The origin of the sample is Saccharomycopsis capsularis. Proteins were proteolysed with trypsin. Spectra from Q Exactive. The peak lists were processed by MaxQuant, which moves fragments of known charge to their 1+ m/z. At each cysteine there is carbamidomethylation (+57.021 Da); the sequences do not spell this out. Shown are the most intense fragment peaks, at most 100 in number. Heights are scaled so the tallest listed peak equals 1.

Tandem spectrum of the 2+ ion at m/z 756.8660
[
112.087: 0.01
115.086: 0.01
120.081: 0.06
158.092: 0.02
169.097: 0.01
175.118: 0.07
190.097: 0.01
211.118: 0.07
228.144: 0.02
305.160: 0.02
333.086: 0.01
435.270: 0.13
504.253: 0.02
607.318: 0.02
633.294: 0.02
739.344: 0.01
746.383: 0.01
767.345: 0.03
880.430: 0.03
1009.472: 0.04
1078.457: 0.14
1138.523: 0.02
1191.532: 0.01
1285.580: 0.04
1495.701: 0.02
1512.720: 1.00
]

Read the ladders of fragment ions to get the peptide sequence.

The precursor m/z of 756.8660 at charge 2+ translates to a neutral mass of 1511.717 Da.

Beginning at water plus a proton (19.018), read the y ions from the C-terminus:
y1 175.118: +156.100 = R
y3 435.270: +260.152 = tentatively F + L/I, order unknown
y5 607.318: +172.048 = tentatively D + G, order unknown
y6 767.345: +160.027 = C(+57.02)
y7 880.430: +113.085 = L/I
y8 1009.472: +129.042 = E
y9 1138.523: +129.051 = E
y10 1285.580: +147.057 = F
Step from the final y ion to the whole peptide (MH+): 227.14 = tentatively A + R, or K + V, or L/I + N, or Q + V, order unknown

The b ladder begins at 1.007 (a proton) and is read from the N-terminus:
b2 228.144: +227.137 = tentatively A + R, or L/I + N, or Q + V, order unknown
b4 504.253: +276.109 = tentatively E + F, order unknown
b5 633.294: +129.041 = E
b6 746.383: +113.089 = L/I
b? 1078.457: +332.074 = an unread stretch
b? 1191.532: +113.075 = L/I
From the last b ion up to MH+ less water: 303.18 = tentatively F + R, order unknown

Given the precursor mass, the b ion at 1191.532 and the y ion at 175.118 break bonds that are 147.08 apart: F

Result: [227.137 Da]FEELC[172.048 Da]LFR, incomplete where a mass is shown. L stands for leucine or isoleucine, which have the same mass.

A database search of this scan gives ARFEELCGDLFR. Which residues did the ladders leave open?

- AR: calculated 227.138, observed 227.137
- GD: calculated 172.048, observed 172.048
Its calculated mass is 1511.719 Da, and the precursor gives 1511.717.

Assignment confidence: 99%
Peak identities:
112.087 R-NH3 immonium
120.081 F immonium
158.092 y1-NH3
175.118 y1
211.118 b2-NH3
228.144 b2
305.160 y2-NH3
333.086 CGD internal
435.270 y3
504.253 b4
607.318 y5
633.294 b5
746.383 b6
767.345 y6
880.430 y7
1009.472 y8
1078.457 b9
1138.523 y9
1191.532 b10
1285.580 y10
1512.720 prec